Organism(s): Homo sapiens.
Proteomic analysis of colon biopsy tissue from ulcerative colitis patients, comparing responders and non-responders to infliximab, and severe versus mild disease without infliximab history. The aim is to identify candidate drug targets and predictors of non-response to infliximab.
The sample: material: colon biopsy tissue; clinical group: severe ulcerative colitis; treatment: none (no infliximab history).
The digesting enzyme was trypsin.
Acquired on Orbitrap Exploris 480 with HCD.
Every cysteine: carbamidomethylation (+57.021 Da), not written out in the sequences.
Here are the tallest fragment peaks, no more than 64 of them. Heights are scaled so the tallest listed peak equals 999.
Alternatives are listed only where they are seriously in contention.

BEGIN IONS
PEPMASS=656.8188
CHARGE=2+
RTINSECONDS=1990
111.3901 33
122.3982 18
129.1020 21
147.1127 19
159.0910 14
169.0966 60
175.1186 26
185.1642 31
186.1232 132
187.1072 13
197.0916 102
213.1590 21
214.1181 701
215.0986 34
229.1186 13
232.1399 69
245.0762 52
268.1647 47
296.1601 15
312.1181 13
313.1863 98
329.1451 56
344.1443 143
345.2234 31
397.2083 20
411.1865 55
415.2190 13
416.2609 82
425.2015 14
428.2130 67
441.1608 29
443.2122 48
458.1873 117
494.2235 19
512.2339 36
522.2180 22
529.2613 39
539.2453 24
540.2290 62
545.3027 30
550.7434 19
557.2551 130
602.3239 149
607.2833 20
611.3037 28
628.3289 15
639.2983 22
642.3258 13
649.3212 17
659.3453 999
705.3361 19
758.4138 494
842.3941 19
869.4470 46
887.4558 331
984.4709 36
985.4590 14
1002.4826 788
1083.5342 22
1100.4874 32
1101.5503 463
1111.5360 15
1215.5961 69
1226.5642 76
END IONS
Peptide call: VLEEHGEWWK
How sure: probable, 90%
Modifications: none | Theoretical neutral mass: 1311.6248 Da | Matched intensity: 3% | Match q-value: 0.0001 | Organism: Homo sapiens
Peak annotations:
147.1127	y1 +K
705.3361	y5
842.3941	y6 +H
1100.4874	y8 +EE
550.7434	y8^2
607.2833	y9^2 +L
213.1590	b2 +VL
129.1020	y1-18
185.1642	a2
159.0910	W immonium